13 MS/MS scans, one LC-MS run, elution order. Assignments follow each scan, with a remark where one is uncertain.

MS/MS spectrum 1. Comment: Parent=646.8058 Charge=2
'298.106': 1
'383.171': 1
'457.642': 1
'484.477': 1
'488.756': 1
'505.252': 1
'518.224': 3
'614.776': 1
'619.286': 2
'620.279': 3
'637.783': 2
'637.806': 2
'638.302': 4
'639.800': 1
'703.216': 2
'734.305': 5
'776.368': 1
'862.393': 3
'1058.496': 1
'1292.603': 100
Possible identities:
1. DTTLKDTDGNGR [probable]
Ions assigned:
y5: 518.224
y6: 619.286
y7: 734.305
y8: 862.393
prec-H2O++: 637.806
prec-NH3++: 638.302
prec: 1292.603

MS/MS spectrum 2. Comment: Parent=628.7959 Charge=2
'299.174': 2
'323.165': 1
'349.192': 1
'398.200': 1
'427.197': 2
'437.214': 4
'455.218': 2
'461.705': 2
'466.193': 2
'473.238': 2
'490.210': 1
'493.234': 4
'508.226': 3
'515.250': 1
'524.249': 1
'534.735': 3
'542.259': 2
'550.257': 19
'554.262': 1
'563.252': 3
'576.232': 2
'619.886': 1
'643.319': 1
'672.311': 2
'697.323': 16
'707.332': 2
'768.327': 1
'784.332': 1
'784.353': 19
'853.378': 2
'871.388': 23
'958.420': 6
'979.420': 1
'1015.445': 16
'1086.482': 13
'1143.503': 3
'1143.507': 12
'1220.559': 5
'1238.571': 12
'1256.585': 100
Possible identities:
1. LGAGSSSFGSSGSR [secure]
Ions assigned:
y5: 493.234
y6: 550.257
y7: 697.323
y8: 784.353
y9: 871.388
y10: 958.420
y11: 1015.445
y11++: 508.226
y12: 1086.482
y13: 1143.503
b4: 299.174
b6: 473.238
b8: 707.332
y9-H2O: 853.378
y9-H2O++: 427.197
y12-H2O++: 534.735
y13-H2O++: 563.252
b6-H2O: 455.218
b7-H2O: 542.259
prec: 1256.585

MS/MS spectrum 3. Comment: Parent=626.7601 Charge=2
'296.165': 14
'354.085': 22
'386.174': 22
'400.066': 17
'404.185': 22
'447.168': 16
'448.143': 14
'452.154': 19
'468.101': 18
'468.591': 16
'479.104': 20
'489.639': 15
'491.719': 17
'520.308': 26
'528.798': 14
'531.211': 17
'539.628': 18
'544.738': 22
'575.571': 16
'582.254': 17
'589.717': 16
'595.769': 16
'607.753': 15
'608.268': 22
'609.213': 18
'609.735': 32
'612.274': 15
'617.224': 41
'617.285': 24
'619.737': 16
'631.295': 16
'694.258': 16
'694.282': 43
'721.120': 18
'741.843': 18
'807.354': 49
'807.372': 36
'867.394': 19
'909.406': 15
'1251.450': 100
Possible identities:
1. DC[Carbamidomethyl]AVIAEM[Oxidation]DGR [uncertain]
Ions assigned:
y6: 694.282
y7: 807.372
y7++: 404.185
b6-H2O: 612.274

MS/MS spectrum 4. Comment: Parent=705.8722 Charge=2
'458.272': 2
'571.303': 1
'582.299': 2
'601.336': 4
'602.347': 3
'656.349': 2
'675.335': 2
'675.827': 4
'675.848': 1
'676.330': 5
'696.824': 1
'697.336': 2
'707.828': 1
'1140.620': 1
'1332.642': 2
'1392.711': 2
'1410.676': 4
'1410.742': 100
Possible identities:
1. NRPVDLDQGLQR [probable]
Ions assigned:
y5: 601.336
y10: 1140.620
b5: 582.299
prec: 1410.742

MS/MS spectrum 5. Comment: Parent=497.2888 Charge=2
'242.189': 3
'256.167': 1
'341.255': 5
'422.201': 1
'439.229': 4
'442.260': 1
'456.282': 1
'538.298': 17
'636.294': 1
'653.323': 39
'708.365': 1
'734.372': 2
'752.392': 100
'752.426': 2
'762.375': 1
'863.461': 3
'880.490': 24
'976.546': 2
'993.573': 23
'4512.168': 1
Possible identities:
1. LKVDVTYR [secure]
Ions assigned:
y3: 439.229
y4: 538.298
y5: 653.323
y6: 752.392
y7: 880.490
b2: 242.189
b3: 341.255
b4: 456.282
y3-NH3: 422.201
y5-NH3: 636.294
y7-NH3: 863.461
prec: 993.573

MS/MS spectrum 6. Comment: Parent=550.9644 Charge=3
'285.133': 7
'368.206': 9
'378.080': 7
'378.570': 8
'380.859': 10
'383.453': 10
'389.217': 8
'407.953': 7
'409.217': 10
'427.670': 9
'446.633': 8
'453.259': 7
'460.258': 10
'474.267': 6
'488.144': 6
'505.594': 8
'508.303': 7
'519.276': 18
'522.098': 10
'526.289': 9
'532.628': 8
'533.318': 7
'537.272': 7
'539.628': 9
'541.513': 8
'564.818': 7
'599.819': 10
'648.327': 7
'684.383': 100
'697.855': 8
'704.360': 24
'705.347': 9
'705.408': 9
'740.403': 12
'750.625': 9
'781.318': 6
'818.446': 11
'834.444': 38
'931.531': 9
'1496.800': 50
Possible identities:
1. GPEPRPVTLGQTVGDK [probable]
Ions assigned:
y5: 519.276
y7: 704.360
y13++: 684.383
y14: 1496.800
b5: 537.272
b8: 834.444
b9++: 474.267

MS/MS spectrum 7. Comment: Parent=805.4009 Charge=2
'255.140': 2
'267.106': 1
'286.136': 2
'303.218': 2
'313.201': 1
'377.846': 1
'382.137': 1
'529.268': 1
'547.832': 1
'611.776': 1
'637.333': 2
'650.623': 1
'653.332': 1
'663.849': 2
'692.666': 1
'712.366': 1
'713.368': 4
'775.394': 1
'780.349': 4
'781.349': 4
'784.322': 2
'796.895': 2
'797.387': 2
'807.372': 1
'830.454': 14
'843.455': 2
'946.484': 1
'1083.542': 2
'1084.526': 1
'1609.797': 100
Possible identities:
1. GEVLEHDPMALDKR [probable]
Ions assigned:
y2: 303.218
y7: 830.454
y12++: 712.366
b3: 286.136
b7: 780.349
prec-NH3++: 796.895
prec: 1609.797

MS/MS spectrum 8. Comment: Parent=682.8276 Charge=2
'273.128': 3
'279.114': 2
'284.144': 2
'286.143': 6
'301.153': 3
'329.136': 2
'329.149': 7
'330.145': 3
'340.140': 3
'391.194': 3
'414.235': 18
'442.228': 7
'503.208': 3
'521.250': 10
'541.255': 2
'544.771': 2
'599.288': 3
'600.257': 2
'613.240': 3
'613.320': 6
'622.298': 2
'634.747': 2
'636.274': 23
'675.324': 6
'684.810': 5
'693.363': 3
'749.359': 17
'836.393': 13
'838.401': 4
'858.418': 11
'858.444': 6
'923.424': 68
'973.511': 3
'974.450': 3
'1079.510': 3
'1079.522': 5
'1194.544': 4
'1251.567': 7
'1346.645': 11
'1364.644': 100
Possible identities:
1. IGDGVSSIDTMNR [secure]
Ions assigned:
y4: 521.250
y5: 636.274
y6: 749.359
y7: 836.393
y8: 923.424
y10: 1079.510
y11: 1194.544
y12: 1251.567
b3: 286.143
b5: 442.228
a5: 414.235
prec: 1364.644

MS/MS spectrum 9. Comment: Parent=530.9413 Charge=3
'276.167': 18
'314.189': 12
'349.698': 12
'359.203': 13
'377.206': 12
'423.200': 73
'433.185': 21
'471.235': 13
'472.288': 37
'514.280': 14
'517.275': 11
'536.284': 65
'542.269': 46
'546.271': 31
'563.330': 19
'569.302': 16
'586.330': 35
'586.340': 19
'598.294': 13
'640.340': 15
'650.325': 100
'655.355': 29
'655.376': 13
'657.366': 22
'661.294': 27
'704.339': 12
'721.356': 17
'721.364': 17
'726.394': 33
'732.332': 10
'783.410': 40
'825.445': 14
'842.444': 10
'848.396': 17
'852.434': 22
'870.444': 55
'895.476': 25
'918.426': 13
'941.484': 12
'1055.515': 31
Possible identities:
1. YGLHAIAGSANIM[Oxidation]TR [secure]
Ions assigned:
y2: 276.167
y3: 423.200
y4: 536.284
y5: 650.325
y6: 721.364
b4: 471.235
b5: 542.269
b6: 655.355
b7: 726.394
b8: 783.410
b9: 870.444
b10: 941.484
b11: 1055.515
y3-CH4SO: 359.203
y4-CH4SO: 472.288
y5-CH4SO: 586.330
y6-CH4SO: 657.366
y6-NH3: 704.339
y8-NH3: 848.396
b9-H2O: 852.434
a9: 842.444

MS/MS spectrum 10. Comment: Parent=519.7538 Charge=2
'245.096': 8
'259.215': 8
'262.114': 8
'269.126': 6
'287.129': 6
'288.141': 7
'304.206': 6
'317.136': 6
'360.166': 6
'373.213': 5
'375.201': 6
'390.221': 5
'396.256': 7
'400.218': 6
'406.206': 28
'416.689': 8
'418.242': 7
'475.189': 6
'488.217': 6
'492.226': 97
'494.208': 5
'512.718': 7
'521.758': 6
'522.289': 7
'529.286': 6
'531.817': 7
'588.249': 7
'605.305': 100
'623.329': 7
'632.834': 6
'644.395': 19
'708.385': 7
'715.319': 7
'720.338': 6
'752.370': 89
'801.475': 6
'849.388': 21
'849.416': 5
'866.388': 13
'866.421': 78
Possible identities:
1. TANFIGMER [secure]
Ions assigned:
y4: 492.226
y5: 605.305
y6: 752.370
y7: 866.421
y4-NH3: 475.189
y7-NH3: 849.388
b3-H2O: 269.126
b5-H2O: 529.286
internal-NFI: 375.201

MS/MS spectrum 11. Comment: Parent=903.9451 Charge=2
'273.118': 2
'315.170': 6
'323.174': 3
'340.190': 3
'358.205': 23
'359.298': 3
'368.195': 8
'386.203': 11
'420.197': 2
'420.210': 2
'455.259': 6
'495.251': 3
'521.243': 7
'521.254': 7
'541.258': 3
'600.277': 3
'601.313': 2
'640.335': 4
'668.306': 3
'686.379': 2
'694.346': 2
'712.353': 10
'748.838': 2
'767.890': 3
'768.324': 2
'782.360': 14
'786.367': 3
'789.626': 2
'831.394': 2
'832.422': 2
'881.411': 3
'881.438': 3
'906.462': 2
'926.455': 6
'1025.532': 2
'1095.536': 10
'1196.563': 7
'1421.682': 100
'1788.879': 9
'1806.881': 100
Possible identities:
1. SGAGLPQTDVVNFTADSK [probable]
Ions assigned:
y4: 420.210
y5: 521.254
y7: 782.360
y8: 881.438
y10: 1095.536
y11: 1196.563
y13: 1421.682
y14++: 767.890
b4: 273.118
b5: 386.203
b8: 712.353
b10: 926.455
b11: 1025.532
b5-H2O: 368.195
b8-H2O: 694.346
a5: 358.205
prec: 1806.881
internal-PQTDV: 541.258

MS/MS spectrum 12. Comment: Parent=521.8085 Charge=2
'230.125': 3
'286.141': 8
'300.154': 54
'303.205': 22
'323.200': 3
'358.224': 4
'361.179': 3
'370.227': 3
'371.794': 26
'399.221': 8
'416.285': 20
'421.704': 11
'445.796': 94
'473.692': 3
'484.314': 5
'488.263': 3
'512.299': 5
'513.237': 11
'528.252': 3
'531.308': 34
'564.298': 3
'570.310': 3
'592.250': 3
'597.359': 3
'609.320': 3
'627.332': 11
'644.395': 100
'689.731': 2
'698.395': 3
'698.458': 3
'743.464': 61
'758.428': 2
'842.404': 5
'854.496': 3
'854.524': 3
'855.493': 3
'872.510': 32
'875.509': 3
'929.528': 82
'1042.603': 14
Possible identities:
1. LGEVIDLGVK [secure]
Ions assigned:
y3: 303.205
y4: 416.285
y5: 531.308
y6: 644.395
y7: 743.464
y8: 872.510
y9: 929.528
b3: 300.154
b4: 399.221
b5: 512.299
b6: 627.332
y8-H2O: 854.496
b6-H2O: 609.320
a5: 484.314
prec: 1042.603

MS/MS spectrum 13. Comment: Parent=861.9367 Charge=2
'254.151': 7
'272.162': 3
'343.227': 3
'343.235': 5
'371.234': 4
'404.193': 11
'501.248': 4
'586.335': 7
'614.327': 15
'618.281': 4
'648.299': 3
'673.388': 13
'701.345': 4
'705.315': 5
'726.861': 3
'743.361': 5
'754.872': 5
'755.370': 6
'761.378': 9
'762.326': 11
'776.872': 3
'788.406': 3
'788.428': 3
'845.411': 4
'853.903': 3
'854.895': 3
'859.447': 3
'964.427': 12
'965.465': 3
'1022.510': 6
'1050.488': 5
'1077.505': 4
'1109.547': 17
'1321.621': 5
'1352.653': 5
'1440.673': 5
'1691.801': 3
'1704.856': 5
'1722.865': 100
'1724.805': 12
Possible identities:
1. ITGVGWSYADPASTLGK [secure]
Ions assigned:
y7: 673.388
y8: 788.406
y9: 859.447
y10: 1022.510
y11: 1109.547
y13: 1352.653
y15++: 754.872
b3: 272.162
b4: 371.234
b6: 614.327
b10: 1050.488
b3-H2O: 254.151
a4: 343.235
a6: 586.335
prec: 1722.865
y15++ M+1: 755.370

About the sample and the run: The sample was sourced from Caulobacter vibrioides NA1000. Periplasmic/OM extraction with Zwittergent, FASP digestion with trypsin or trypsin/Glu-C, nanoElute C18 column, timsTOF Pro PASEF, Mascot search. Enzymatic digestion was performed using trypsin. Acquisition instrument: timsTOF Pro.